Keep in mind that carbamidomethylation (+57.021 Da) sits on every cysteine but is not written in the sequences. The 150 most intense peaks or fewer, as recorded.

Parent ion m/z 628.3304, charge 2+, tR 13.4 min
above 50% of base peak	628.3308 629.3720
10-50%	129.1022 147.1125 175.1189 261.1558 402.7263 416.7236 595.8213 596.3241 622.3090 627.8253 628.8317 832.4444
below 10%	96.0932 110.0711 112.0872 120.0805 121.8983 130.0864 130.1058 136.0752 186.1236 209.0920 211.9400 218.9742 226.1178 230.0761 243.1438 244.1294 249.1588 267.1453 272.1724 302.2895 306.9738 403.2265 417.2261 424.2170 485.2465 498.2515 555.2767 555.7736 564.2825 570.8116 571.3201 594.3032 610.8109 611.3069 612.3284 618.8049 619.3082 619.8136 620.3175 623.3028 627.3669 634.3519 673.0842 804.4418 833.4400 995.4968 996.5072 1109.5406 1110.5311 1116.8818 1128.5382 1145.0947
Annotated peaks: y_1 (147.11), y_2 (261.16), y_3 (424.22), y_5 (634.35), y_9++ (570.81), b_2 (230.08), b_4 (485.25), b_5 (622.31), b_7 (832.44), b_7++ (416.72), b_8 (995.50), b_8++ (498.25), b_9 (1109.54), b_9++ (555.28), y_1-H2O (129.10), y_1-NH3 (130.09), y_2-H2O (243.14), y_2-NH3 (244.13), a_7 (804.44), precursor-NH3++ (619.81), precursor++ (628.33), imm H (110.07), imm R-NH3 (112.09), imm Y (136.08), y_1-H2O 13C (130.11), b_7++ 13C (417.23), b_9++ 13C (555.77), precursor-NH3++ 13C (620.32), precursor++ 13C (628.83), b_8 13C (996.51)
Peptide: DNVRHPLYNK - 0.99
Elemental formula: C55H86N18O16; Monoisotopic mass: 1254.6469 Da; Error: -0.5 ppm; Backbone bonds with an ion: 7 of 9; Neutral mass: 1254.646 Da

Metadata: The sample was digested using trypsin.